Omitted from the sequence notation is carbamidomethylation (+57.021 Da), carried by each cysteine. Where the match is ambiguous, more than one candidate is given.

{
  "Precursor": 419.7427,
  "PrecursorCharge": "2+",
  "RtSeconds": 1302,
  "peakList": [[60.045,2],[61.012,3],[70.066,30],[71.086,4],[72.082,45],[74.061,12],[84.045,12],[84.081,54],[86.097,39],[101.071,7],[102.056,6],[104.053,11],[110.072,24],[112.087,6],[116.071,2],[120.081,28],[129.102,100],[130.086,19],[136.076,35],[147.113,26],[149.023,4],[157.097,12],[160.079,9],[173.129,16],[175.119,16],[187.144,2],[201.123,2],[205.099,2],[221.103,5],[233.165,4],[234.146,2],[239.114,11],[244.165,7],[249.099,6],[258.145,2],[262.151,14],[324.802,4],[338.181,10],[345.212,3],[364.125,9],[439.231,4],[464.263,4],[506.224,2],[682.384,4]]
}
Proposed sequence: GVTVHTPK (prob. 95%)
Molecular formula: C37H63N11O11 | Calculated mass: 837.4709 Da | Precursor error: -0.0 ppm | Protein match: NADH dehydrogenase [ubiquinone] 1 beta subcomplex subunit 2 (At1g76200, Q8LDK3) | Position in protein: 14-21 | Taxon: Arabidopsis thaliana | Observed mass: 837.471 Da | Order not fixed by the main ion series: G1-V2, V4-H5
Peaks accounted for: 70.066 P immonium; 72.082 V immonium; 74.061 T immonium; 84.081 K-17 immonium; 110.072 H immonium; 129.102 a_2; 130.086 y_1-17; 147.113 y_1; 157.097 b_2; 173.129 int(VT-28); 201.123 int(VT); 221.103 int(HT-18); 239.114 int(HT); 244.165 y_2; 258.145 b_3; 338.181 int(TVH); 345.212 y_3; 439.231 int(TVHT); 464.263 y_4-18; 682.384 y_6

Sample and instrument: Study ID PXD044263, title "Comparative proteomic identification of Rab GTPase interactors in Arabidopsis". Species of origin: Arabidopsis thaliana. For digestion, trypsin was used. The instrument was Q Exactive.